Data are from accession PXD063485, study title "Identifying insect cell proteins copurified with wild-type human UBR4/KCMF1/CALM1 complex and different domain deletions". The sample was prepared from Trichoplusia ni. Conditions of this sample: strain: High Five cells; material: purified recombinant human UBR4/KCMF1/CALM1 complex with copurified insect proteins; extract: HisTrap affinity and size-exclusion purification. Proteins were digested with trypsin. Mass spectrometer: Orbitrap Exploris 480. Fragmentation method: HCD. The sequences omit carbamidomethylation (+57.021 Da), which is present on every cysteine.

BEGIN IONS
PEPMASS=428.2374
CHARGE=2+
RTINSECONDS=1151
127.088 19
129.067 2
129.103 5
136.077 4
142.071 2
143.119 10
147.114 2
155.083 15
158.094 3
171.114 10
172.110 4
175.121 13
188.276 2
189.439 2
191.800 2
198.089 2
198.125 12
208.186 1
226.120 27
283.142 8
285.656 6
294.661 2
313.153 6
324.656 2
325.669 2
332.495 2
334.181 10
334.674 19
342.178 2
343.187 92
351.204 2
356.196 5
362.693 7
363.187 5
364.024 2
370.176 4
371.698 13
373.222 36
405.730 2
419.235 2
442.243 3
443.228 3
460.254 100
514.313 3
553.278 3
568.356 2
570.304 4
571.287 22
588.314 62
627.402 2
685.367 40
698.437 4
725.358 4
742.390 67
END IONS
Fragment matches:
460.254  y4
343.187  y6^2+
742.390  y7
588.314  y5
685.367  y6
373.222  y3
226.120  int(PQ)
571.287  y5-NH3
334.674  y6-NH3^2+
127.088  int(GP-CO)
155.083  int(GP)
371.698  y7^2+
175.121  y1
198.125  int(PQ-CO)
334.181  y6-H2O^2+
143.119  a2
171.114  b2
283.142  int(GPQ)
362.693  y7-H2O^2+
313.153  int(PQS)
285.656  y5-H2O^2+
356.196  y3-NH3
363.187  y7-NH3^2+
570.304  y5-H2O
725.358  y7-NH3
370.176  int(GPQS)
442.243  y4-H2O
443.228  y4-NH3
158.094  y1-NH3
294.661  y5^2+
419.235  parent-H2O^2+
Peptide: LGPQSPTR 0.99
Calculated mass: 854.4610 Da
Error: -0.9 ppm
Matched intensity: 92%
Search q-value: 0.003
Source protein: Vesicle-trafficking protein SEC22b (LOC113493689, A0A7E5VGZ6)
Protein's organism: Trichoplusia ni
Observed mass: 854.460 Da